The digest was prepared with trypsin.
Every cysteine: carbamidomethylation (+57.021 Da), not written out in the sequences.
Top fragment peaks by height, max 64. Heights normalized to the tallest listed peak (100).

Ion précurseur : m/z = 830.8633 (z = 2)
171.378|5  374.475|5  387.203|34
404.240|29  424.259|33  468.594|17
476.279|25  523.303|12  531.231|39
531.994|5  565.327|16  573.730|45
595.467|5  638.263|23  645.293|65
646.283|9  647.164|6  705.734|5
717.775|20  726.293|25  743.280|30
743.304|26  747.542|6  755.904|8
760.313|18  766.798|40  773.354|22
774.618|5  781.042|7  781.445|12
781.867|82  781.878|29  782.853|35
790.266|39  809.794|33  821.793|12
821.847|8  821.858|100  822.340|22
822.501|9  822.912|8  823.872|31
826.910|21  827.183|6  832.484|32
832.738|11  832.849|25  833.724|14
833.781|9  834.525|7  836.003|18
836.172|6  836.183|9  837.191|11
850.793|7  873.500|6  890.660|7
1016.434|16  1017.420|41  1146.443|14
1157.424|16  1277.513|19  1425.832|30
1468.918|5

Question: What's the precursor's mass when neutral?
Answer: 1659.712 Da, calculated as (m/z − 1.00728) × 2.

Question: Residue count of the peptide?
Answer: 12 amino acid residues.

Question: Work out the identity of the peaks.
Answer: 645.293 y4; 760.313 y5; 1017.420 y7; 1146.443 y8; 573.730 y8++; 717.775 y10++; 387.203 b3; 773.354 b6; 1016.434 b8; 743.280 y5-NH3; 781.867 precursor-H3PO4++; 821.858 precursor-H2O++; 822.340 precursor-NH3++

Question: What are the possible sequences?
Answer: ILCQEEQDAY(ph)RR
Conf.: high

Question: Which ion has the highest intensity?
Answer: That peak, m/z 821.858, is precursor-H2O++: the whole peptide after loss of water.

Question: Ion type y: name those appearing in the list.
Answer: y4, y5, y7, y8 and y10.

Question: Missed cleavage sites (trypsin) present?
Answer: Number missed: 1, directly after R11.